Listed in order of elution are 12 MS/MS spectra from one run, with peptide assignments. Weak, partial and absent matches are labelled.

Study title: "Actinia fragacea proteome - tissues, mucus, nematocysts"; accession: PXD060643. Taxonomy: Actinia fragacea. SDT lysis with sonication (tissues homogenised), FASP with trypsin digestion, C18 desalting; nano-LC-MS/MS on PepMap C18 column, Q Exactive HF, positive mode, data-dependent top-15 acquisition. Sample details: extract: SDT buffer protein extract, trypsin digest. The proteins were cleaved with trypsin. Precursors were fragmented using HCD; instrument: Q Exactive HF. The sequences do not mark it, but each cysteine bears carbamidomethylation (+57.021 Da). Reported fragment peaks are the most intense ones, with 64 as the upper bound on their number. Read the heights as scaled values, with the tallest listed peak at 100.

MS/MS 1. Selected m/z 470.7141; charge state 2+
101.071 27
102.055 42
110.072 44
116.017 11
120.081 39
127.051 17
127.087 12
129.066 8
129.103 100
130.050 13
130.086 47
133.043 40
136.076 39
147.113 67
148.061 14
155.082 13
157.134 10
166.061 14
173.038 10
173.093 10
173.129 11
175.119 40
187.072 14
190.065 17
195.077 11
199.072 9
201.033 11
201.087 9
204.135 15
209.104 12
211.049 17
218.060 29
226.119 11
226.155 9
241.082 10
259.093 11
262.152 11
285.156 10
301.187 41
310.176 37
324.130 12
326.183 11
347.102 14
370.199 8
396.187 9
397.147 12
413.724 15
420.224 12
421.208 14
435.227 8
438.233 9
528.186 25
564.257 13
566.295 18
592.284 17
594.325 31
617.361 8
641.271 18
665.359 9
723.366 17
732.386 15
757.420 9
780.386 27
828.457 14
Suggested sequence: no reliable match

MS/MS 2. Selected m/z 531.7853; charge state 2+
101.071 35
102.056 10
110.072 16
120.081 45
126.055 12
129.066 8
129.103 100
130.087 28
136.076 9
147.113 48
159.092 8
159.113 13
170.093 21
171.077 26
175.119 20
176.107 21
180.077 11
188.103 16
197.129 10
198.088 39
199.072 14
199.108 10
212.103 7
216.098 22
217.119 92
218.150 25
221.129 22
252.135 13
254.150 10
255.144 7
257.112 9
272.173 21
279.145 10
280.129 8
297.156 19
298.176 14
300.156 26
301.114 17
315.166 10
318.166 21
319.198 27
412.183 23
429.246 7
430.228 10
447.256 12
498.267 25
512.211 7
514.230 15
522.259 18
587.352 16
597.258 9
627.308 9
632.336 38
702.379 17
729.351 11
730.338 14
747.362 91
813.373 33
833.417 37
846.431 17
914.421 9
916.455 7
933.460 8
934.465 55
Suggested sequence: KTMDEVIAR
Certainty: strong, 90%
Fragment assignments: y1 175.119, y5 587.352, y6 702.379, y7 833.417, y8 934.465, y8-H2O 916.455, imm E 102.056

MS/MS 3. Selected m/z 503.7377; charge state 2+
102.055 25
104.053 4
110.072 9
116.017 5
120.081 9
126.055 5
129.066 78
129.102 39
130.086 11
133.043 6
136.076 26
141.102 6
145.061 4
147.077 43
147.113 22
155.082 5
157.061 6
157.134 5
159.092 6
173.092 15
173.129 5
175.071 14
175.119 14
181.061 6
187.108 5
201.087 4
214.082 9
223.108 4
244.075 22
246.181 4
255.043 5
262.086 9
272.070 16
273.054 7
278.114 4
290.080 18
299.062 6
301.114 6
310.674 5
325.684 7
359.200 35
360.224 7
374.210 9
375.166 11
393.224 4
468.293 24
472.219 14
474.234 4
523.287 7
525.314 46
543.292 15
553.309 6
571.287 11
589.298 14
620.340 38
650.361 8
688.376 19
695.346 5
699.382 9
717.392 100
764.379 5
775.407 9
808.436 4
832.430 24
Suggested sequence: ECPPYNVK
Certainty: very strong, 99%
Fragment assignments: y1 147.113, y2 246.181, y3 360.224, y4 523.287, y5 620.340, y5++ 310.674, y6 717.392, y6++ 359.200, b2 290.080, y1-H2O 129.102, y1-NH3 130.086, b2-H2O 272.070, a1 102.055, a2 262.086, internal PYN 375.166, internal PPYN 472.219, internal PYNV 474.234, internal PPYNV 571.287, imm C(cam) 133.043, imm Y 136.076

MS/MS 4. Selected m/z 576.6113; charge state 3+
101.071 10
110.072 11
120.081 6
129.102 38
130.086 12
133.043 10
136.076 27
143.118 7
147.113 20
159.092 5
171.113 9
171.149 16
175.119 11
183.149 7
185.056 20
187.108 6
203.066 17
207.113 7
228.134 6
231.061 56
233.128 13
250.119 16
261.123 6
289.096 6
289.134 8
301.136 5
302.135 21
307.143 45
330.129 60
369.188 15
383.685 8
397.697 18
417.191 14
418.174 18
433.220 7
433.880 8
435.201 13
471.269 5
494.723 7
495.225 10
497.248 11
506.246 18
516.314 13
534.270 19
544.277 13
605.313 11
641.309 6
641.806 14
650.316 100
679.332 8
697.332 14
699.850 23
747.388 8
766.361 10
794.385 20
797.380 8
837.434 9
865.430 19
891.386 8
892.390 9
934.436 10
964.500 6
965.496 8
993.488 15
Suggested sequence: DDVVPDRHPYVQCK
Certainty: very strong, 99%
Fragment assignments: y1 147.113, y2 307.143, y3 435.201, y4 534.270, y5 697.332, y6 794.385, y6++ 397.697, y8++ 544.277, y10++ 650.316, y11++ 699.850, b2 231.061, b3 330.129, b7 797.380, b8 934.436, y1-H2O 129.102, y1-NH3 130.086, y2-H2O 289.134, y3-H2O 417.191, y3-NH3 418.174, y10-H2O++ 641.309, y10-NH3++ 641.806, a2 203.066, a3 302.135, internal VQ 228.134, internal PY-CO 233.128, internal PY 261.123, internal QC 289.096, internal PDR 369.188, internal HPYV 497.248, internal PDRH 506.246, internal PDRHPY 766.361, imm Q 101.071, imm H 110.072, imm C(cam) 133.043, imm Y 136.076

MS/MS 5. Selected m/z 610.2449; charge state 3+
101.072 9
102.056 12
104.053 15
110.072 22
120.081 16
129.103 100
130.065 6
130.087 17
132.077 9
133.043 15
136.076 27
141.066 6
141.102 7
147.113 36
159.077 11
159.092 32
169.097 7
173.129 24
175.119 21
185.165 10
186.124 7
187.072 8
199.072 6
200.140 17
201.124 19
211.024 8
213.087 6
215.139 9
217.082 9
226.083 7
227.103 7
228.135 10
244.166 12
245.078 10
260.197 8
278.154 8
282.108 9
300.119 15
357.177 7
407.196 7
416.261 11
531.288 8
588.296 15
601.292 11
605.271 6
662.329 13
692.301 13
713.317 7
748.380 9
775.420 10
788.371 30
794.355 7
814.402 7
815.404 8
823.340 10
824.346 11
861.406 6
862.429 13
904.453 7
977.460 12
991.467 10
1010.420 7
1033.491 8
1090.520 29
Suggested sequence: GECGNNNAWMSSNCPK as its M+3 isotope
Certainty: strong, 90%
Fragment assignments: y1 147.113, y2 244.166, y5 605.271, y6 692.301, y7 823.340, b2 187.072, y1-H2O 129.103, y1-NH3 130.087, a2 159.077, imm E 102.056, imm M 104.053, imm C(cam) 133.043, imm W 159.092, y7 iso1 824.346

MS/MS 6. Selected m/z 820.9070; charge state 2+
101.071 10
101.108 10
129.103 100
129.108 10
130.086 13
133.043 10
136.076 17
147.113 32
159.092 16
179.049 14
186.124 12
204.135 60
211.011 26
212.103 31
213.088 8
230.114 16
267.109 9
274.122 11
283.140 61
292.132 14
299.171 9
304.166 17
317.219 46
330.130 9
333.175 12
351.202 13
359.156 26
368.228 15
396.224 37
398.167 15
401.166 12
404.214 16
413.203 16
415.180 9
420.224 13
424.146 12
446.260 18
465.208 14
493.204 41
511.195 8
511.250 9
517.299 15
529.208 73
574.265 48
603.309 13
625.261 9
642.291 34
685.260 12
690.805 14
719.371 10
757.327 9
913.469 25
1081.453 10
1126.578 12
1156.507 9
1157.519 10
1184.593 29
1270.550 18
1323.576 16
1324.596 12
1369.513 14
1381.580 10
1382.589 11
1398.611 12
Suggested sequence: KIQNCNYCLELGK as its M+1 isotope
Certainty: very strong, 99%
Fragment assignments: y1 147.113, y2 204.135, y3 317.219, y4 446.260, y6 719.371, y9 1156.507, y10 1270.550, y11 1398.611, b8 1081.453, b10 1323.576, y1-H2O 129.103, y1-NH3 130.086, y2-H2O 186.124, y11-NH3 1381.580, y11-H2O++ 690.805, a1 101.108, imm Q 101.071, imm C(cam) 133.043, imm Y 136.076, y9 iso1 1157.519, y11-NH3 iso1 1382.589

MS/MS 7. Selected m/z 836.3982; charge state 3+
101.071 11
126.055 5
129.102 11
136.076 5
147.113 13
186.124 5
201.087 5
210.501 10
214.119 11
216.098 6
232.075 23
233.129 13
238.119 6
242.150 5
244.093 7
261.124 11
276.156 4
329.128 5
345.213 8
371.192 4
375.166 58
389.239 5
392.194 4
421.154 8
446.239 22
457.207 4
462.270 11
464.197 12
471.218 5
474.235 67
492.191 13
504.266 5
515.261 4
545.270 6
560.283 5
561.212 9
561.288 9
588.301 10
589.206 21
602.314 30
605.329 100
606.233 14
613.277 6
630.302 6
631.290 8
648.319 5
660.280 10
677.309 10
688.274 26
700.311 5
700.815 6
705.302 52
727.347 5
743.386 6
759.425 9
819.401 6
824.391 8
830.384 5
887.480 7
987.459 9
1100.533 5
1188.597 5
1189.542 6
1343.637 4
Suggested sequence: KPERDEWGTGQDSMQAALDLEK as its M+3 isotope
Certainty: strong, 85%
Fragment assignments: y1 147.113, y2 276.156, y3 389.239, y4 504.266, y7 759.425, y8 887.480, b12++ 700.311, y1-H2O 129.102, imm Q 101.071, b12++ iso1 700.815

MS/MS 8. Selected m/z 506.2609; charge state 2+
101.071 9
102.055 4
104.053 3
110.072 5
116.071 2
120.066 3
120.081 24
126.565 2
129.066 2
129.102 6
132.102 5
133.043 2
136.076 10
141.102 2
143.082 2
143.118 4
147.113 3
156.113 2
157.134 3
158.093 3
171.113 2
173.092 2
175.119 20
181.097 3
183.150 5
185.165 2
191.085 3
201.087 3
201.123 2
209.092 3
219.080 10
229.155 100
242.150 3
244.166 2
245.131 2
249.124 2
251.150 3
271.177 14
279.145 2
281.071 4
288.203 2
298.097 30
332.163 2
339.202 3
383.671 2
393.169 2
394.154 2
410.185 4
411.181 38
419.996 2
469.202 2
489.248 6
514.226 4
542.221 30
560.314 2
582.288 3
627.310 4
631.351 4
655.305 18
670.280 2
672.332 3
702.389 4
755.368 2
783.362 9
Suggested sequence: CHLMIQPL
Certainty: very strong, 99%
Fragment assignments: y1 132.102, y2 229.155, b2 298.097, b3 411.181, b4 542.221, b5 655.305, b6 783.362, y3-H2O 339.202, b3-H2O 393.169, b6-NH3++ 383.671, a1 133.043, a4 514.226, a5 627.310, a6 755.368, internal IQ 242.150, internal LM 245.131, internal HL 251.150, imm Q 101.071, imm M 104.053, imm H 110.072

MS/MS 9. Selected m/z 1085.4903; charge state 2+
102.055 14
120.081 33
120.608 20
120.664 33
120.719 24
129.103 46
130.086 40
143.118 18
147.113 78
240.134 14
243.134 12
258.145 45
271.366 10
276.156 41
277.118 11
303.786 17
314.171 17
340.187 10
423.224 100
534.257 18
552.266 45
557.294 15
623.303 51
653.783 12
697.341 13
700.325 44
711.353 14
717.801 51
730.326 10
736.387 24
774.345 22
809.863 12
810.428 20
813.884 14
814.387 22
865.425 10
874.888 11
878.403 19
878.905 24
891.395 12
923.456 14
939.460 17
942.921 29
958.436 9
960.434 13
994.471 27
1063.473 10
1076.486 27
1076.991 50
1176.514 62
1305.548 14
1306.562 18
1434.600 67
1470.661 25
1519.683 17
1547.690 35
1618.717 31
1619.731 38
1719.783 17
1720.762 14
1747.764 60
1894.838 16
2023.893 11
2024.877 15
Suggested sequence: none found

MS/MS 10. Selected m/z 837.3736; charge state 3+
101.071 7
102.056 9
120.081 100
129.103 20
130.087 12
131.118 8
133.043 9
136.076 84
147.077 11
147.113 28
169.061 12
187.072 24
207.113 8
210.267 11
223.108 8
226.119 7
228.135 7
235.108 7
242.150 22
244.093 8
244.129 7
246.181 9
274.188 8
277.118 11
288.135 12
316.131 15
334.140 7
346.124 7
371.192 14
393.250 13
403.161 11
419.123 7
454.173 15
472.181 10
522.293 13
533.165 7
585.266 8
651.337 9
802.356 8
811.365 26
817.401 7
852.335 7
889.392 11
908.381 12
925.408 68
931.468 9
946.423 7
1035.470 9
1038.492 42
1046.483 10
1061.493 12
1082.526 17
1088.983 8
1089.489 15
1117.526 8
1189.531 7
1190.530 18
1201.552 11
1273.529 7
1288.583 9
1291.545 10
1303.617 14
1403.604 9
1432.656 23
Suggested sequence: KGFSSMDKDQ[-17.0265]DSYLNCEEFVK
Certainty: weak, 45%
Fragment assignments: y1 147.113, y2 246.181, y3 393.250, y4 522.293, y5 651.337, y6 811.365, y7 925.408, y8 1038.492, y9 1201.552, y10 1288.583, y11 1403.604, y1-H2O 129.103, y1-NH3 130.087, y7-NH3 908.381, internal FS-CO 207.113, internal LN 228.135, internal FS 235.108, internal DK 244.129, internal EF 277.118, internal CEE 419.123, internal NCEE 533.165, imm E 102.056, imm F 120.081, imm C(cam) 133.043, imm Y 136.076

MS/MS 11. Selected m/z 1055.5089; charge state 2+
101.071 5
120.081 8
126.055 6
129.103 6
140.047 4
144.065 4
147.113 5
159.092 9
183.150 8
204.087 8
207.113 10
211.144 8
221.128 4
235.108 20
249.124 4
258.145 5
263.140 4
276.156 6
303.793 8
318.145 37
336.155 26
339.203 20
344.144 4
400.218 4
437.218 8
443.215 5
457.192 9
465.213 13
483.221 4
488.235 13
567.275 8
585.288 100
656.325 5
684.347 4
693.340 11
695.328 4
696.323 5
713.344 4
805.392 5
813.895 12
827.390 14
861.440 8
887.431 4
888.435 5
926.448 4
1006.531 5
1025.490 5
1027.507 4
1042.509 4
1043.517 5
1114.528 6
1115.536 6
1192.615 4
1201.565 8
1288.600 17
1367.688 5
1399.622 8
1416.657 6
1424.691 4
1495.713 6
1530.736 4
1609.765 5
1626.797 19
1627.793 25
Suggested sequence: SFTFPLQSSSTVNQPPDEK as its M+1 isotope
Certainty: very strong, 99%
Fragment assignments: y1 147.113, y2 276.156, y4 488.235, y5 585.288, y6 713.344, y7 827.390, y8 926.448, y9 1027.507, y10 1114.528, y11 1201.565, y12 1288.600, y13 1416.657, y15 1626.797, y15++ 813.895, y16++ 887.431, b2 235.108, b3 336.155, b4 483.221, y1-H2O 129.103, y2-H2O 258.145, y5-H2O 567.275, y6-H2O 695.328, y6-NH3 696.323, y13-NH3 1399.622, y15-NH3 1609.765, y15-NH3++ 805.392, b3-H2O 318.145, b4-H2O 465.213, a2 207.113, internal PL-CO 183.150, internal PL 211.144, internal FT-CO 221.128, internal FT 249.124, internal PLQ 339.203, imm Q 101.071, imm F 120.081, y10 iso1 1115.536, y15 iso1 1627.793

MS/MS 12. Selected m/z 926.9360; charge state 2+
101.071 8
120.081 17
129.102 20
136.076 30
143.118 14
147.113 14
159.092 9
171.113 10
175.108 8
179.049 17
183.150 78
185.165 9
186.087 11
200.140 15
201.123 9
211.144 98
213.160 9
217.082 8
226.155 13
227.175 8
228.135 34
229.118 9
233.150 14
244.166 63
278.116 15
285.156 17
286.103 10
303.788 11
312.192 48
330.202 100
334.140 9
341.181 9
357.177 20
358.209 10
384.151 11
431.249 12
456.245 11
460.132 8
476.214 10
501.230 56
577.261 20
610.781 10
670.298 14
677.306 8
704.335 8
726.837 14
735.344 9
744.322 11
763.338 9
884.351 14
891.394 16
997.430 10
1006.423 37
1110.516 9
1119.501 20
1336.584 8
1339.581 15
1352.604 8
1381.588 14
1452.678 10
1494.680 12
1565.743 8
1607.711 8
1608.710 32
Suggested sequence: TPSYQWQDITDSTPLT
Certainty: very strong, 99%
Fragment assignments: y2 233.150, y3 330.202, y4 431.249, b5 577.261, b6 763.338, b7 891.394, b8 1006.423, b9 1119.501, y3-H2O 312.192, a2 171.113, a6 735.344, internal QDI 357.177, internal PSYQ 476.214, imm Q 101.071, imm Y 136.076, imm W 159.092